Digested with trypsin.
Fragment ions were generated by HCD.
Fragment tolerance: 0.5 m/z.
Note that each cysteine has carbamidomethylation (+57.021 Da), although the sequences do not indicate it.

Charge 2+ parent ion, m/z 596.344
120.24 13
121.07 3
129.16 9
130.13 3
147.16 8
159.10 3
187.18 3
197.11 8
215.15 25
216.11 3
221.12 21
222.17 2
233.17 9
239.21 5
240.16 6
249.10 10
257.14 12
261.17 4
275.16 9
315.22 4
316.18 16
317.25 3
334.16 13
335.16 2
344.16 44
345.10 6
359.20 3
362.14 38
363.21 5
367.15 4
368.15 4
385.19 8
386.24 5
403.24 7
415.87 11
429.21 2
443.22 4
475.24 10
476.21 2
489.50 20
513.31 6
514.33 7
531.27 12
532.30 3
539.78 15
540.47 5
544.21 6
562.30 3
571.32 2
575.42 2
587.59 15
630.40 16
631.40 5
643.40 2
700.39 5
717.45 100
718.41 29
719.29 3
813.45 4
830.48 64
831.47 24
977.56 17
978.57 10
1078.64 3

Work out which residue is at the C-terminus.
Lysine, K.

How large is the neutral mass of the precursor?
First m/z − 1.00728, then × 2: 1190.673 Da.

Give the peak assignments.
147.16 is y1, 275.16 is y2, 403.24 is y3, 531.27 is y4, 630.40 is y5, 316.18 is y5 2+, 717.45 is y6, 359.20 is y6 2+, 830.48 is y7, 415.87 is y7 2+, 977.56 is y8, 489.50 is y8 2+, 1078.64 is y9, 539.78 is y9 2+, 215.15 is b2, 362.14 is b3, 475.24 is b4, 562.30 is b5, 129.16 is y1-H2O, 257.14 is y2-H2O, 385.19 is y3-H2O, 513.31 is y4-H2O, 700.39 is y6-NH3, 813.45 is y7-NH3, 197.11 is b2-H2O, 344.16 is b3-H2O, 544.21 is b5-H2O, 643.40 is b6-H2O, 187.18 is a2, 334.16 is a3, 587.59 is precursor-H2O 2+, 120.24 is imm F, 363.21 is b3 isotope, 476.21 is b4 isotope, 532.30 is y4 isotope, 631.40 is y5 isotope, 718.41 is y6 isotope, 831.47 is y7 isotope, 978.57 is y8 isotope

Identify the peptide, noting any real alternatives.
(ac)-ATFISVQQKK, 0.99

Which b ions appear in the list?
b2, b3, b4 and b5.